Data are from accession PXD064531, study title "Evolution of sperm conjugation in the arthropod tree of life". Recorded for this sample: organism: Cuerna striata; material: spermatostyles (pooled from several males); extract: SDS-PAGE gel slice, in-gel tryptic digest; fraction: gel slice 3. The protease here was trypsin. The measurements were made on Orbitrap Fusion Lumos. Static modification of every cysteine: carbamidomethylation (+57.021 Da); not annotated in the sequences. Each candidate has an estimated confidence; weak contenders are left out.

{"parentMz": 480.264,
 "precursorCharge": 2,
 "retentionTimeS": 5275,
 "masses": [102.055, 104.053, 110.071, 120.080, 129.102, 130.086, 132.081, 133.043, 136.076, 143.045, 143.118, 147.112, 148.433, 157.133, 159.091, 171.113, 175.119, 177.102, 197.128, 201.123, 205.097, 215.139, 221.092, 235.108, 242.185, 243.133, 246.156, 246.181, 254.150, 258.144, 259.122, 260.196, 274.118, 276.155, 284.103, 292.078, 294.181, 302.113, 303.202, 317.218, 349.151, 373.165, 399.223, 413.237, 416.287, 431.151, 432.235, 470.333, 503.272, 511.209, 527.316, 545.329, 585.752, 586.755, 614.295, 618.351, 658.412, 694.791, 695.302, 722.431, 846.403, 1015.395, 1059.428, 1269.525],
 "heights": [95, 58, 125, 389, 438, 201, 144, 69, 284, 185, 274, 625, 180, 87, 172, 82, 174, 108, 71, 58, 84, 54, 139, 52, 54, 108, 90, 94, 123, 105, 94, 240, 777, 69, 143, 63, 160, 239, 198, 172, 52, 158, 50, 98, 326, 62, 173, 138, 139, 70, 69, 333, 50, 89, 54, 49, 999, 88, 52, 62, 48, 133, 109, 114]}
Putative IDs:
1) DWLELGVK (near certain)
Elemental formula: C45H70N10O13
Backbone bonds with an ion: 6 of 7
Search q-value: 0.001
Residues whose order the peaks leave open: D1-W2
Explained peaks: immonium E = 102.055, y1-H2O = 129.102, y1-NH3 = 130.086, int LG-CO = 143.118, y1 = 147.112, immonium W = 159.091, int LG = 171.113, int LE-CO = 215.139, int LE = 243.133, y2 = 246.181, a2 = 274.118, b2-H2O = 284.103, b2 = 302.113, y3 = 303.202, int ELGV = 399.223, int LELG = 413.237, y4 = 416.287, y5-H2O = 527.316, y5 = 545.329, y6 = 658.412